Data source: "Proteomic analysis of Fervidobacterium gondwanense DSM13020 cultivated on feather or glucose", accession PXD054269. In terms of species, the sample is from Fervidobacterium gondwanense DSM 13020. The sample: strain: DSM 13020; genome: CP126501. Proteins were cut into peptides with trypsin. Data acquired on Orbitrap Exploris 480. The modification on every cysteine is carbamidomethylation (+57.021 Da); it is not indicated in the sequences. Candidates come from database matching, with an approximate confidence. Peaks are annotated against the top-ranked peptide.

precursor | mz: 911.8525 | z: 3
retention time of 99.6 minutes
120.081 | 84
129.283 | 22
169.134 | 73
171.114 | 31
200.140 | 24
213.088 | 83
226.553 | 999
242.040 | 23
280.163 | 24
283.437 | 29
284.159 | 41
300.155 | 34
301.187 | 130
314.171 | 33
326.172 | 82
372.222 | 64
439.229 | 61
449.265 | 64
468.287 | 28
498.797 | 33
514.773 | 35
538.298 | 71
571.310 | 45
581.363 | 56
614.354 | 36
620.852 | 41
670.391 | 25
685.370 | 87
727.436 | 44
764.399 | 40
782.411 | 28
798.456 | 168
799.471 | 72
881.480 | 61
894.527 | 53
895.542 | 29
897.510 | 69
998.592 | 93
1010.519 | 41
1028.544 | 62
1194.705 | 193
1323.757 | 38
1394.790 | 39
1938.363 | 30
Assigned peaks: 301.187 -> y3, 372.222 -> y4, 614.354 -> y6, 727.436 -> y7, 998.592 -> y10, 1194.705 -> y12, 1323.757 -> y13, 1394.790 -> y14, 782.411 -> b7, 881.480 -> b8, 1028.544 -> b9, 284.159 -> y3-NH3, 894.527 -> y9-NH3, 213.088 -> b2-H2O, 326.172 -> b3-H2O, 764.399 -> b7-H2O, 1010.519 -> b9-H2O, 300.155 -> int VAE, 314.171 -> int LEA, 439.229 -> int PQNV, 538.298 -> int PQNVV, 581.363 -> int PVSLAL, 685.370 -> int PQNVVF, 120.081 -> imm. F
Top candidate: ETIPQNVVFIVVAEPVSLALLEAPGK - 90%
Mods: none
Elemental formula: C127H209N29O37
Error: -0.3 ppm
Bonds covered: 11 of 25
Source protein: Probable glycine dehydrogenase (decarboxylating) subunit 1 (gcvPA, A0A1M7SI17)
Organism: Fervidobacterium gondwanense